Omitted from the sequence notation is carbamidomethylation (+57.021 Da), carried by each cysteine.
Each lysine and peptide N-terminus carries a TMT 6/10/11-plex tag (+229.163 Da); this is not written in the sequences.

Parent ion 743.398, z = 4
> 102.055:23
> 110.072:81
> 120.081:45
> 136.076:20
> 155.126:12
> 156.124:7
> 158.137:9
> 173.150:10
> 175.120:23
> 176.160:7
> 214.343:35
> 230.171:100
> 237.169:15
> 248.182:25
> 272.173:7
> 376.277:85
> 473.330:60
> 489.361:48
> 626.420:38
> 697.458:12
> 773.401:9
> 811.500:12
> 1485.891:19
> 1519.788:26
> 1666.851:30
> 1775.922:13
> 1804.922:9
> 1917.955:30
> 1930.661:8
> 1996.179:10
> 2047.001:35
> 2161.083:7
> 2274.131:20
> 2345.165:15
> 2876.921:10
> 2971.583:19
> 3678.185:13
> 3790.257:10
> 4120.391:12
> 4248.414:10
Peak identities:
* 376.277 = y1
* 489.361 = y2
* 626.420 = y3
* 697.458 = y4
* 811.500 = y5
* 773.401 = b5
* 1519.788 = b9
* 1666.851 = b10
* 1917.955 = b12
* 2047.001 = b13
* 2274.131 = b15
* 2345.165 = b16
* 102.055 = immonium E
* 110.072 = immonium H
* 120.081 = immonium F
* 230.171 = whole tag
Top hit: EQQASMEEKFHNELNAHIK
Confidence in the match: 0.99
Elemental formula: C121[13C]12H211N32[15N]3O39S
Share of listed intensity explained: 62%
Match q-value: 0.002
Protein's organism: Homo sapiens
Residues the ladder does not order: E1-S5, M6-K9, H11-N12

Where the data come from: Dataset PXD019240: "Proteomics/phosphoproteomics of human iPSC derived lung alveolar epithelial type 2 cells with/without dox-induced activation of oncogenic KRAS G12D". Organism: Homo sapiens. Conditions of this sample: strain: iPSC line with NKX2-1 GFP and SFTPC tdTomato reporters; material: iPSC-derived alveolar epithelial type 2 cells; genotype: doxycycline-inducible KRAS G12D in AAVS1; extract: whole proteome; tmt mix: doxycycline vs vehicle. The protein sample was treated with trypsin for digestion. The instrument used was Q Exactive HF-X. Note that fragments of known charge are reported as if singly charged.